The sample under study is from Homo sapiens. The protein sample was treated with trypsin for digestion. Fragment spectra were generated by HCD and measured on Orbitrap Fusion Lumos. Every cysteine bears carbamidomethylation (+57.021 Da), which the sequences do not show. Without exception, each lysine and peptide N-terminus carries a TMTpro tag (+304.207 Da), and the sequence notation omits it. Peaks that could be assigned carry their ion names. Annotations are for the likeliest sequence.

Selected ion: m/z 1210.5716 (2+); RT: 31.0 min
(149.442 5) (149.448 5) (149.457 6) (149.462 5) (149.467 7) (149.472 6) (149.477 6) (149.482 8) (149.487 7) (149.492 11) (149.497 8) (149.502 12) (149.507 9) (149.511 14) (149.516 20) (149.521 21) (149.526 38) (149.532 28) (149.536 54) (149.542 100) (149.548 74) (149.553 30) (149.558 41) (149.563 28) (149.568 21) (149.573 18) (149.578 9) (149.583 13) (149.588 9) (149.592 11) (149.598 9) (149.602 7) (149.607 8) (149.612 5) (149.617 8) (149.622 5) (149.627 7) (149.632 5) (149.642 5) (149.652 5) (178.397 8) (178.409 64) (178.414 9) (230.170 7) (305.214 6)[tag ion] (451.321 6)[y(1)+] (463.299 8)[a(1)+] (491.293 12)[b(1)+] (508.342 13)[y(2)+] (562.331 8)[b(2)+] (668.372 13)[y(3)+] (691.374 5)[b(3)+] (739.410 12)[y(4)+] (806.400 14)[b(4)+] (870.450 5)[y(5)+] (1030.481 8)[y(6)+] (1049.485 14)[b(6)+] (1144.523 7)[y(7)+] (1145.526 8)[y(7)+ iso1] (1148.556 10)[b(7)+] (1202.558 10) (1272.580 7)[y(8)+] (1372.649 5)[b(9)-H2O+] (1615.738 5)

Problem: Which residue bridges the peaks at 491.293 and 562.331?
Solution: The spacing of 71.038 matches alanine (A), whose residue mass is 71.037.

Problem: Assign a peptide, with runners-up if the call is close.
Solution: WAEDNEVQNCMACGK (confident)

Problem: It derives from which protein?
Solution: Early endosome antigen 1 (EEA1, Q15075), residues 1349 to 1363.

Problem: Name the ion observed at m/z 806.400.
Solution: Assignment for m/z 806.400: b(4)+, i.e. the first 4 residues (WAED), charge 1+.